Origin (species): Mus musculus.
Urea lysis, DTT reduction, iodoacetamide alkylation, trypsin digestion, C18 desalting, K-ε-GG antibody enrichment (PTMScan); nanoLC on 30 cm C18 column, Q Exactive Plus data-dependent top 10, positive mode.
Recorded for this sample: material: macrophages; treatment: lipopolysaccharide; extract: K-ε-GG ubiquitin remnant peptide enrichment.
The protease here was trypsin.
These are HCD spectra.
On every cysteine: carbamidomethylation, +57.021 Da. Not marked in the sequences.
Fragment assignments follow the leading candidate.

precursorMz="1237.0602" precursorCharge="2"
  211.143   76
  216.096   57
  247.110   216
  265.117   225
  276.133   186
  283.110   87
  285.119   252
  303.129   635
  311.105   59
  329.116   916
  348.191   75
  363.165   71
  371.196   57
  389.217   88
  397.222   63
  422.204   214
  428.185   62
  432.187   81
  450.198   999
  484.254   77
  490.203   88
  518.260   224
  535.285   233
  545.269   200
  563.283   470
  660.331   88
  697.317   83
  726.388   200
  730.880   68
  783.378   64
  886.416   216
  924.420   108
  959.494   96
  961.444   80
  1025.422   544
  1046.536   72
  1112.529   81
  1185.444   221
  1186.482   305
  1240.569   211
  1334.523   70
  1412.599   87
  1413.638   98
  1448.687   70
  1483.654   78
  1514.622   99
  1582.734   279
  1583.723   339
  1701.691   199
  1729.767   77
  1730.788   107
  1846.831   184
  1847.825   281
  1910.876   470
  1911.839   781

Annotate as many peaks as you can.
329.116 → y2 +M(+15.99)Y
428.185 → y3 +V
1025.422 → y10
1185.444 → y11 +C
1514.622 → y13 +SK(+114.04)
303.129 → b3 +SSQ
450.198 → b4 +F
563.283 → b5 +L
660.331 → b6 +P
959.494 → b8 +LW
1046.536 → b9 +S
1448.687 → b11 +K(+114.04)C
265.117 → y2-64
311.105 → y2-18
1846.831 → y16-64
285.119 → b3-18
432.187 → b4-18
545.269 → b5-18
422.204 → a4
535.285 → a5
211.143 → int LP
216.096 → int SQ
247.110 → int VM(+15.99)
276.133 → int QF
363.165 → int SQF
389.217 → int QFL
397.222 → int PLW
484.254 → int PLWS
490.203 → int SK(+114.04)C
726.388 → int PLWSK(+114.04)
1847.825 → y16-64 iso1

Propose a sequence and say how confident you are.
1. SSQFLPLWSK(+114.04)CPEGAGDAVM(+15.99)Y [99%]

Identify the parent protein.
Kelch-like ECH-associated protein 1 (Keap1, Q9Z2X8), residues 13 to 33.

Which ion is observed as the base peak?
m/z 450.198 is assigned as b4, that is, the first 4 residues (SSQF), charge 1+.

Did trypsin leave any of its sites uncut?
No site was missed.

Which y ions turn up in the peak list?
y2, y3, y10, y11 and y13.